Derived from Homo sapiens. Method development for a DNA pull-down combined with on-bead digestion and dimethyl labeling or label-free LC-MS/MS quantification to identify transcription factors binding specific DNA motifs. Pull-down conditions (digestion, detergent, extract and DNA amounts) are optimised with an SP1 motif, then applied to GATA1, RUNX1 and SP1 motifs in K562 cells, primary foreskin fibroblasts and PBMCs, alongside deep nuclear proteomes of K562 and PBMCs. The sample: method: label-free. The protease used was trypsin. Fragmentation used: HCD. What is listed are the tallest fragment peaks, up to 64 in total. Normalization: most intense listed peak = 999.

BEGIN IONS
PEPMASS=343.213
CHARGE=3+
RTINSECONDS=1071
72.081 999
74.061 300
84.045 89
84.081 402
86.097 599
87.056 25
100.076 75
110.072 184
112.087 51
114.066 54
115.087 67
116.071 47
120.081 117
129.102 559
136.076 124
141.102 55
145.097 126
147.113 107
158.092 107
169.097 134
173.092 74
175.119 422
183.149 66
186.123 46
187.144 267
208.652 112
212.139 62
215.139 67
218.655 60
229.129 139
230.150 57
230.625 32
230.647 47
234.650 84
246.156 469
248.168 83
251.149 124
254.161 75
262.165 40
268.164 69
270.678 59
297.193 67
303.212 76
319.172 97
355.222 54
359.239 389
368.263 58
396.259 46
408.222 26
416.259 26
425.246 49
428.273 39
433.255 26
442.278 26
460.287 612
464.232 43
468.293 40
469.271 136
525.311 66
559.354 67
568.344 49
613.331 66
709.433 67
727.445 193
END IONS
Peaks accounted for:
y1 +R	175.119
y2 +A	246.156
y3 +L	359.239
y4 +T	460.287
y4 2+	230.647
y5 +V	559.354
y7 +PA	727.445
y8 2+ +K	428.273
b2 +AT	173.092
b5 +KPA	469.271
b6 +V	568.344
y1-NH3	158.092
y2-NH3	229.129
y4-H2O	442.278
y7-H2O	709.433
y7-H2O 2+	355.222
a2	145.097
PA-CO internal	141.102
PA internal	169.097
TL-CO internal	187.144
TK-H2O internal	212.139
TL internal	215.139
TK internal	230.150
PAV internal	268.164
KPA internal	297.193
KPAV internal	396.259
imm V	72.081
imm T	74.061
imm K-NH3	84.081
imm L/I	86.097
imm R-NH3	112.087
Ranking: {"ATKPAVTLAR": "99%"}
Elemental formula: C45H82N14O13 | Calculated monoisotopic mass: 1026.6186 Da | Backbone bonds with an ion: 7 of 9 | Species: Homo sapiens | Observed mass: 1026.617 Da